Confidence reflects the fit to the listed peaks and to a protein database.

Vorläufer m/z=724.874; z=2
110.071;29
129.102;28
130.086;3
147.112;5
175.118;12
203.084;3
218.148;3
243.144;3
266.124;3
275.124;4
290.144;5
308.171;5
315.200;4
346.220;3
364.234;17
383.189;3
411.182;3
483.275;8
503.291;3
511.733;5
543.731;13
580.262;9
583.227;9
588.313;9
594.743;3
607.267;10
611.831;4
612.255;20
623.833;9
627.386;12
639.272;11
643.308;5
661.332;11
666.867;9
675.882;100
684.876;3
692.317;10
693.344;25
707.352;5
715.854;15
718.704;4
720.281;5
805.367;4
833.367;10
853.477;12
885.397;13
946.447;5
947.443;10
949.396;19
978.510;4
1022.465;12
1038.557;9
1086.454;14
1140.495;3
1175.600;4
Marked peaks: 147.112 = y1+ | 503.291 = y4+ | 1038.557 = y9+ | 588.313 = y10++ | 623.833 = y11++ | 203.084 = b2+ | 411.182 = b4+ | 583.227 = b6+ | 720.281 = b7+ | 833.367 = b8+ | 946.447 = b9+ | 129.102 = y1-H2O+ | 130.086 = y1-NH3+ | 643.308 = b12-NH3++ | 110.071 = immonium H
Best candidate: AMAHGDHIINNKK, very high, 99%
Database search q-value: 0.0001; From protein: RRM domain-containing protein (100120768, A0A7M7LRB5); Measured neutral mass: 1447.733 Da; Order not shown by the fragments: A1-M2, G5-D6, N10-K12

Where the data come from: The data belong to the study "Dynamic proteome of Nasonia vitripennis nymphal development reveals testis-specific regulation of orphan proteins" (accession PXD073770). Organism(s): Nasonia vitripennis. Protein cleavage by trypsin. Acquisition was done on Q Exactive HF.